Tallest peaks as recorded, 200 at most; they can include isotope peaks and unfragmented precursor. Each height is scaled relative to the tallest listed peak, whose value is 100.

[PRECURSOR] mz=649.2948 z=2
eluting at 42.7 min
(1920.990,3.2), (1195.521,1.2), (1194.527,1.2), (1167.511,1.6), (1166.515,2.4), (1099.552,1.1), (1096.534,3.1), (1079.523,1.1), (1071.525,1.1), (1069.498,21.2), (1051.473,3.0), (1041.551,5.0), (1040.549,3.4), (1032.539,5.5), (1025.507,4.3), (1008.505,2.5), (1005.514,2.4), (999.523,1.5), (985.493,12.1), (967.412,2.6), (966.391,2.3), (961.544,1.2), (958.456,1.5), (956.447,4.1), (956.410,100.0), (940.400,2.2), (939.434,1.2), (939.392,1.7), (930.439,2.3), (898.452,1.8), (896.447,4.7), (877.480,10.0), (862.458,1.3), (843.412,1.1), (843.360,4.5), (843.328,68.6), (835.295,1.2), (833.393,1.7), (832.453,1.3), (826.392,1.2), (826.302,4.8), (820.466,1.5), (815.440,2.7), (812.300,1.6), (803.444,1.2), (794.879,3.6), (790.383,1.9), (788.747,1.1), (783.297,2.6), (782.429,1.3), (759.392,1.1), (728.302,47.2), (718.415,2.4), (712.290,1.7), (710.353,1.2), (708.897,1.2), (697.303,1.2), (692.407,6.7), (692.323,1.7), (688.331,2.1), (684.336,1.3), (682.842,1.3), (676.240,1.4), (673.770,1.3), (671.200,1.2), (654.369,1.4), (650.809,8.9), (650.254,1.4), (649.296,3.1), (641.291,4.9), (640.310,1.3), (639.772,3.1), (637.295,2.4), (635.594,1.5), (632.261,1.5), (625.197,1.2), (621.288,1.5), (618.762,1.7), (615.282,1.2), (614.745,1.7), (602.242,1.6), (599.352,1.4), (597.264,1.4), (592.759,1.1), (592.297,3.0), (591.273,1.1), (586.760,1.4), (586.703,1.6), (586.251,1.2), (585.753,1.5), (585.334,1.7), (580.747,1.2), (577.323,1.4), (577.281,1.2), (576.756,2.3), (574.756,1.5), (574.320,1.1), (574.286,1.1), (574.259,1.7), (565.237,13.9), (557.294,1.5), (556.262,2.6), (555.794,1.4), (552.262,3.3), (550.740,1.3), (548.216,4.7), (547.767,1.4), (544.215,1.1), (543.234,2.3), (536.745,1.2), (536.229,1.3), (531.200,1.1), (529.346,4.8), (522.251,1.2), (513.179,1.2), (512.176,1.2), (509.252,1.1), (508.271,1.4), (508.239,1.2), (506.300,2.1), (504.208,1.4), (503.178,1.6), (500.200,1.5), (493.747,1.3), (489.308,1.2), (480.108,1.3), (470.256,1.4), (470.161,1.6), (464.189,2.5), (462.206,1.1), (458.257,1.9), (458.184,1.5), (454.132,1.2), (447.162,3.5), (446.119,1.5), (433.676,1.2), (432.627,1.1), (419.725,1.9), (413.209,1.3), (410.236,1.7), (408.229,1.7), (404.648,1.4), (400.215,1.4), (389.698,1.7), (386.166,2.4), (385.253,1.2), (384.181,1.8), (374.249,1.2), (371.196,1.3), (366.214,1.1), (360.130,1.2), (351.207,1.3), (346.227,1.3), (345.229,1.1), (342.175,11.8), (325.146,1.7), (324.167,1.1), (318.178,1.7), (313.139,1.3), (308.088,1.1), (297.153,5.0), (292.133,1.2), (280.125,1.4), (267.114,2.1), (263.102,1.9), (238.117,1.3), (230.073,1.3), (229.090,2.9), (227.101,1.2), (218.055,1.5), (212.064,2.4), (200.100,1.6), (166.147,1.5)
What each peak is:
- y3, 464.189
- y4, 565.237
- y5, 728.302
- y6, 843.328
- y7, 956.410
- y8, 1069.498
- b2, 229.090
- b3, 342.175
- y3-NH3, 447.162
- y4-NH3, 548.216
- y6-NH3, 826.302
- y7-NH3, 939.392
- y8-H2O, 1051.473
- y9-NH3, 1166.515
- b2-NH3, 212.064
- b3-H2O, 324.167
- b3-NH3, 325.146
- precursor++, 649.296
- y9-NH3 M+1, 1167.511
ID: NNILDYTC(+57.02)ER - 99%
Mods: carbamidomethylation on C8
Formula: C53H84N16O20S
Intensity explained: 50%
Bond coverage: 6 of 9
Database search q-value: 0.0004
Precursor neutral mass: 1296.575 Da
Residues the ladder does not order: C8-R10

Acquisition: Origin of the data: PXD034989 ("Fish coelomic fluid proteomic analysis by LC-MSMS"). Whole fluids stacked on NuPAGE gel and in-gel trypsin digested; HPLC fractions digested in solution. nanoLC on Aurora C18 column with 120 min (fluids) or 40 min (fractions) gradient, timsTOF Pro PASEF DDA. The protease here was trypsin. The instrument was timsTOF Pro.